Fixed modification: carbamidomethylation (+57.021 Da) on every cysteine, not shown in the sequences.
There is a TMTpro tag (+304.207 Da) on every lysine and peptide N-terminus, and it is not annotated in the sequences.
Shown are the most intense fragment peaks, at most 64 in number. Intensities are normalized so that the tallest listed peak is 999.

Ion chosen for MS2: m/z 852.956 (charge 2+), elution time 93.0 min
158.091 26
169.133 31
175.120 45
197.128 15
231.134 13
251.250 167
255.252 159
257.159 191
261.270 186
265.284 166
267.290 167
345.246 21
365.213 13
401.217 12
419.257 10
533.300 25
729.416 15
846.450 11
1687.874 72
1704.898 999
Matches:
1. NNPVMSLQDQVR - 90%
PTMs: only the fixed ones; Formula: C65[13C]7H122N20[15N]2O23S; Theoretical neutral mass: 1703.8949 Da; Explained intensity: 56%; Bonds covered: 4 of 11; Neutral mass: 1703.897 Da
Matched peaks: y1 175.12, b1 419.26, b2 533.30, b4 729.42, y1-NH3 158.09, y2-NH3 257.16, parent 1704.90

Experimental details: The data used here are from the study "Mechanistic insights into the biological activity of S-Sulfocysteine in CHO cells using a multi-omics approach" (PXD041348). In terms of species, the sample is from Cricetulus griseus. Sample details: run type: fraction series; strain: CHO-K1 GS; material: cells; extract: tryptic peptides, high pH reversed-phase fraction; fraction: fraction 3. For digestion, trypsin was used. Instrument | timsTOF Pro.